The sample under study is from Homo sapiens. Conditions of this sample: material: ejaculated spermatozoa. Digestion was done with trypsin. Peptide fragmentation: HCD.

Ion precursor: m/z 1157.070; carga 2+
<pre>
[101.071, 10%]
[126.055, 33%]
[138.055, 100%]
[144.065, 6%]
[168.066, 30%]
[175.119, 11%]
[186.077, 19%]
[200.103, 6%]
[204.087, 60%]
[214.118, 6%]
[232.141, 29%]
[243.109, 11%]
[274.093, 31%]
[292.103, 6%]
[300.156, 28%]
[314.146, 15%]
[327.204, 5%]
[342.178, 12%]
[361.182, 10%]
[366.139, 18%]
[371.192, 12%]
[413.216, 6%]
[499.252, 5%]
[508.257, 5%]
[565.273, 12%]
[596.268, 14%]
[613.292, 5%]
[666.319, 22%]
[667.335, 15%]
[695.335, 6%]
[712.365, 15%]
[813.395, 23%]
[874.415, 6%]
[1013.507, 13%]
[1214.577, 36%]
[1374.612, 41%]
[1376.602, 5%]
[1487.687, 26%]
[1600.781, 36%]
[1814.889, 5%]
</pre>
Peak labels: 101.071: immonium Q, 175.119: y_1, 200.103: int(AQ), 214.118: int(NV), 232.141: y_2, 243.109: int(QN), 300.156: b_3, 314.146: int(AQN), 327.204: int(NVL), 342.178: int(QNV), 361.182: y_3, 371.192: b_4, 413.216: int(AQNV), 499.252: b_5, 508.257: y_4, 565.273: y_5, 596.268: b_6-NH3, 613.292: b_6, 666.319: y_6, 695.335: b_7-NH3, 712.365: b_7, 813.395: y_7, 1013.507: y_9, 1214.577: y_12, 1374.612: y_13, 1487.687: y_14, 1600.781: y_15
Putative IDs:
- ADLAQNVLLC[Carbamidomethyl]GGSSLFTGFEGR with an M+1 precursor (0.90)
Modifications: carbamidomethylation on C10 | Calculated mass: 2311.1267 Da | Cleavages seen: 16 of 21 | Species: Homo sapiens | Precursor neutral mass: 2312.125 Da (M+1 peak) | Stretches of unproven order: A1-L3, G11-S13, S14-L15